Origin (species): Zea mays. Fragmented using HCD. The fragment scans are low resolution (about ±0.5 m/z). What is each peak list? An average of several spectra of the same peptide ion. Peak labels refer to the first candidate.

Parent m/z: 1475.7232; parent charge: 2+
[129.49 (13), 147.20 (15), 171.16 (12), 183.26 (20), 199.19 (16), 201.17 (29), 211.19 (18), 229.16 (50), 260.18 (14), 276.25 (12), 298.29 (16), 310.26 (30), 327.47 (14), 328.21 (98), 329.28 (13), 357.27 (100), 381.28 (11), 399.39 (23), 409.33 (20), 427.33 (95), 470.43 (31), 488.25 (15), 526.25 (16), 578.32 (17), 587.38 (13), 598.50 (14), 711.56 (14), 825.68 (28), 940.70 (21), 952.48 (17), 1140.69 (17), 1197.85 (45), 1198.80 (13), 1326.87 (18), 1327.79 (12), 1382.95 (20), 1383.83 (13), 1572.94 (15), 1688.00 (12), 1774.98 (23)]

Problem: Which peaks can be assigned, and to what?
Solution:
- y1, 147.20
- y2, 260.18
- y3, 357.27
- y4, 470.43
- y5, 598.50
- y6, 711.56
- y7, 825.68
- y8, 940.70
- y10, 1140.69
- y11, 1197.85
- y12, 1326.87
- y14, 1572.94
- y15, 1688.00
- y16, 1774.98
- b2, 229.16
- b3, 328.21
- b4, 427.33
- b5, 526.25
- b2-H2O, 211.19
- b3-H2O, 310.26
- b4-H2O, 409.33
- a2, 201.17
- a4, 399.39
- y11 isotope, 1198.80
- y12 isotope, 1327.79

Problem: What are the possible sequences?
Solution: EVVVVC[Carbamidomethyl]DPDYSDVFEGSIDNLQIPLK
Confidence: near certain, 99%
Next best: none